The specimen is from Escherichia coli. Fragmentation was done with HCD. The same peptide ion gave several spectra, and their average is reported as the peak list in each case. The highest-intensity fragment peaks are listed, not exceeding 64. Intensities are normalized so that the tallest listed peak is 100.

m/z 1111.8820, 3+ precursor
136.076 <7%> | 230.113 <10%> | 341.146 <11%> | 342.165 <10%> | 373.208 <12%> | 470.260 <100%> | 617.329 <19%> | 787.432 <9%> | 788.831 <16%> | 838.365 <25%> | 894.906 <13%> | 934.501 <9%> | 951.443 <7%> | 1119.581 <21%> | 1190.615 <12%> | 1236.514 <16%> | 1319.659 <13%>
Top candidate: YLGYADEHSAEPDQVILIEAGQFAVFPPEK (confidence 0.90)
PTMs: none; Molecular formula: C154H225N35O48; Calculated monoisotopic mass: 3332.6241 Da; Intensity explained: 94%; Protein match: Uncharacterized protein YeaR (yeaR, P64488); Position in protein: 52-81; Organism: Escherichia coli; Residues the ladder does not order: Y1-E11, P12-Q14, G21-Q22, A24-V25, P28-K30
Identified fragments:
136.076 <7%> [imm. Y] | 230.113 <10%> [n/a] | 341.146 <11%> [int PDQ] | 342.165 <10%> [n/a] | 373.208 <12%> [y3] | 470.260 <100%> [y4] | 617.329 <19%> [y5] | 787.432 <9%> [y7] | 788.831 <16%> [b14++] | 838.365 <25%> [b15++] | 894.906 <13%> [b16++] | 934.501 <9%> [y8] | 951.443 <7%> [b17++] | 1119.581 <21%> [y10] | 1190.615 <12%> [y11] | 1236.514 <16%> [b11] | 1319.659 <13%> [y12]